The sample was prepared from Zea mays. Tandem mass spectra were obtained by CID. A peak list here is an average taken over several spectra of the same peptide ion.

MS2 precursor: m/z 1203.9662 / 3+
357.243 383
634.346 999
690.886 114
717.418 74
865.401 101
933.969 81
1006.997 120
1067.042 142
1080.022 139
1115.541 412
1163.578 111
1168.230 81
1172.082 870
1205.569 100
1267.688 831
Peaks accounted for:
357.24 → y3+ +PLK
717.42 → y6+ +NFV
1267.69 → y11+
634.35 → y11++
690.89 → y12++ +L
933.97 → b18++
1080.02 → b20++ +YE
1115.54 → b21++ +A
1172.08 → b22++ +L
1007.00 → b19-NH3++
1163.58 → b22-NH3++
Peptide: TLVAIGTHDLDTLQGPFSYEALPPNEINFVPLK
Estimated confidence: uncertain, 60%
Other possibilities: other (uncertain, 40%)